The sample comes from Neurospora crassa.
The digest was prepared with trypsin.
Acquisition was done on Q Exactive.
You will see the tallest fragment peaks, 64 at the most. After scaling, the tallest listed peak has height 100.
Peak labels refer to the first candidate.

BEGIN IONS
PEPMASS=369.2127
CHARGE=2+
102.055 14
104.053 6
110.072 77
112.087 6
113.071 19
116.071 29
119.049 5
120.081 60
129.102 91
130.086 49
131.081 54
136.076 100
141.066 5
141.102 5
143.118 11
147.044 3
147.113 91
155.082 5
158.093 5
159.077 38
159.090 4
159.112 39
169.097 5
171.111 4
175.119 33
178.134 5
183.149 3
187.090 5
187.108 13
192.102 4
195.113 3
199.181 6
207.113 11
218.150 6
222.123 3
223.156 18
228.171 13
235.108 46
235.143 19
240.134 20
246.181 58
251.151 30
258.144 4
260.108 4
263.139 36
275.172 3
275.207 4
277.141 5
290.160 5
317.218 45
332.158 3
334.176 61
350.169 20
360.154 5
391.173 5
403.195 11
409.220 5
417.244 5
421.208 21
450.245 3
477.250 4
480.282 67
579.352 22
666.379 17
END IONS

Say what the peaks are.
y1 at 147.113; y2 at 246.181; y3 at 317.218; y4 at 480.282; y5 at 579.352; y6 at 666.379; b2 at 159.077; b3 at 258.144; b4 at 421.208; y1-H2O at 129.102; y1-NH3 at 130.086; y2-H2O at 228.171; b2-H2O at 141.066; b3-H2O at 240.134; b4-H2O at 403.195; a2 at 131.081; internal AV-CO at 143.118; internal SV-CO at 159.112; internal SV-H2O at 169.097; internal AV at 171.111; internal SV at 187.108; internal YA-CO at 207.113; internal YA at 235.108; internal VY-CO at 235.143; internal VY at 263.139; internal SVY-H2O at 332.158; internal VYA at 334.176; internal SVY at 350.169; immonium Y at 136.076

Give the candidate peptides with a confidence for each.
* ASVYAVK | confident

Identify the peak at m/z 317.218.
The peak at m/z 317.218 belongs to y3, i.e. the last 3 residues (AVK), charge 1+.